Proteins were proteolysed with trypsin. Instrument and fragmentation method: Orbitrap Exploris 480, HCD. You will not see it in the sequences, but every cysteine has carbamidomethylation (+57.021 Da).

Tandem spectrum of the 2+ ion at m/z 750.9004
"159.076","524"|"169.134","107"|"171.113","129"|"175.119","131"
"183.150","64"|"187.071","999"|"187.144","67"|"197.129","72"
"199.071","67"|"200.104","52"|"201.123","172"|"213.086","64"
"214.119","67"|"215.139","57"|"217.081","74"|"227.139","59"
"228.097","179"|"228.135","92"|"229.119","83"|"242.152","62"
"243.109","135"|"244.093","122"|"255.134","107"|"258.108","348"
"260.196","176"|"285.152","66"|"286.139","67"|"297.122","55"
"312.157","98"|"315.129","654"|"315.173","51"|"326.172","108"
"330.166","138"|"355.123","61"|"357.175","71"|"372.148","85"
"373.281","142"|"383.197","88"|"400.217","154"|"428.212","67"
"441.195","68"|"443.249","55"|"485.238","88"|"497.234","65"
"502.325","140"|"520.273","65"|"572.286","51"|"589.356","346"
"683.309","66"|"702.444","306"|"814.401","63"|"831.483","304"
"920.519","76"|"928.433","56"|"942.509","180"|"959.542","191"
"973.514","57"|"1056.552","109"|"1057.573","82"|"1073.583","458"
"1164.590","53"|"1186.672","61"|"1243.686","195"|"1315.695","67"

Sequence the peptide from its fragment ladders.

The neutral mass calculated from the precursor m/z 750.9004 and charge 2+ is 1499.786 Da.

y series (read from the C-terminus; start 19.018, water plus a proton):
y2 260.196: +241.178 = maybe K + L/I; order not shown
y3 373.281: +113.085 = L/I
y4 502.325: +129.044 = E
y5 589.356: +87.031 = S
y6 702.444: +113.088 = L/I
y7 831.483: +129.039 = E
y8 959.542: +128.059 = Q
y9 1073.583: +114.041 = N
y10 1186.672: +113.089 = L/I
y11 1243.686: +57.014 = G
From the end of the y ladder to the whole peptide (MH+): 257.11 = maybe A + W, or E + Q; order not shown

Reading the b ions from the N-terminus, with a proton (1.007) as the start:
b 187.071: +186.064 = maybe W, or A + D, or E + G; order not shown
b 258.108: +71.037 = A
b 315.129: +57.021 = G
b 428.212: +113.083 = L/I

The steps fix <186.064>AGLNQELSEL<241.178>, where a mass stands for residues that they leave open. L is written for L/I.

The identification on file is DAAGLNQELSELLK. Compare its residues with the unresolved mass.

186.064 = DA (calculated 186.064)
241.178 = LK (calculated 241.179)
The whole peptide comes to 1499.783 Da, against 1499.786 measured.

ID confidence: high
Labelled peaks: y2 at 260.196, y3 at 373.281, y4 at 502.325, y5 at 589.356, y6 at 702.444, y7 at 831.483, y8 at 959.542, y9 at 1073.583, y10 at 1186.672, y11 at 1243.686, b2 at 187.071, b3 at 258.108, b4 at 315.129, b5 at 428.212, y8-NH3 at 942.509, y9-NH3 at 1056.552, b4-H2O at 297.122, a2 at 159.076, a5 at 400.217, int. GL at 171.113, int. SE-H2O at 199.071, int. AAG at 200.104, int. LS at 201.123, int. SE at 217.081, int. LN at 228.135, int. AGL at 242.152, int. NQ at 243.109, int. ELS-H2O at 312.157, int. ELS at 330.166, int. NQE at 372.148, int. LSEL at 443.249, int. LNQE at 485.238